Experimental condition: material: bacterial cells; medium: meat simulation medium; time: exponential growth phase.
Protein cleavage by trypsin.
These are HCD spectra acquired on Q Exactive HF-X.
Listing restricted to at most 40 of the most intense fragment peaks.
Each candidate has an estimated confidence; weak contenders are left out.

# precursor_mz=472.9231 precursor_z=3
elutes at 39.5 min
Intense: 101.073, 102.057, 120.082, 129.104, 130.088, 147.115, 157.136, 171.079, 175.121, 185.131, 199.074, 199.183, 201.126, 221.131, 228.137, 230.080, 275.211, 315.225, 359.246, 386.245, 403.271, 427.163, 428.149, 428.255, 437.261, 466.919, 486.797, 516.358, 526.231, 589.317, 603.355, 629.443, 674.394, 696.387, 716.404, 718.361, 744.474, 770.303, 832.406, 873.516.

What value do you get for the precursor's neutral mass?
Evaluating 3 × (m/z − 1.00728) gives 1415.747 Da.

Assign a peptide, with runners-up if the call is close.
QSNDVEDLIQKK (99%)

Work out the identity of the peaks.
101.073 a1, 102.057 imm(E), 129.104 y1-H2O, 130.088 y1-NH3, 147.115 y1, 199.074 b2-NH3, 230.080 int ND, 275.211 y2, 315.225 y5++, 386.245 y3-NH3, 403.271 y3, 427.163 b4-H2O, 428.149 b4-NH3, 428.255 y7-H2O++, 437.261 y7++, 466.919 parent-H2O+++, 486.797 y8++, 516.358 y4, 526.231 b5-H2O, 629.443 y5, 744.474 y6, 770.303 b7-H2O, 873.516 y7

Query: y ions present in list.
y1, y2, y3, y4, y5, y6, y7 and y8.

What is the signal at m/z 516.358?
Peak at m/z 516.358, assigned y4: the last 4 residues (IQKK), charge 1+.